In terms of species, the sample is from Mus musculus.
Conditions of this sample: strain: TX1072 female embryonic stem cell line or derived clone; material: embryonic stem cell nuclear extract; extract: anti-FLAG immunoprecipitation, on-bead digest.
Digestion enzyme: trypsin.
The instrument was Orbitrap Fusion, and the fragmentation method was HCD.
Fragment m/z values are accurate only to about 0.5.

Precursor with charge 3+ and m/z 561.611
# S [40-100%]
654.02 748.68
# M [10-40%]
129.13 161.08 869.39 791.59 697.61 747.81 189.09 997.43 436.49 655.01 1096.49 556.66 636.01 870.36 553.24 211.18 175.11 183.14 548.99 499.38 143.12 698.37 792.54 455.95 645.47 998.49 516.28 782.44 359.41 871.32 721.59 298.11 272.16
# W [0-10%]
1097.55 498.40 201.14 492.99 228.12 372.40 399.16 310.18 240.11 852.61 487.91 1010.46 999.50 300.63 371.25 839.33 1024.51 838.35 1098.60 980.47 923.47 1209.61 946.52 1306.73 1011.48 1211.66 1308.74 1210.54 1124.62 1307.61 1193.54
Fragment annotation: 782.44 [y6], 869.39 [y7 +S], 997.43 [y8 +K], 499.38 [y8(2+)], 1096.49 [y9 +V], 548.99 [y9(2+)], 1209.61 [y10 +I], 1306.73 [y11 +P], 654.02 [y11(2+)], 436.49 [y11(3+)], 697.61 [y12(2+) +S], 747.81 [y13(2+) +T], 791.59 [y14(2+) +S], 189.09 [b2 +TS], 980.47 [y8-17], 272.16 [b3-18], 161.08 [a2], 870.36 [y7 iso1], 998.49 [y8 iso1], 1097.55 [y9 iso1], 1210.54 [y10 iso1], 1307.61 [y11 iso1]
What it could be:
#1 TSTSPIVKSFNRNEC	confident
Formula: C70H115N21O25S | Theoretical neutral mass: 1681.8094 Da | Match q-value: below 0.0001 | Residues the ladder does not order: F10-C15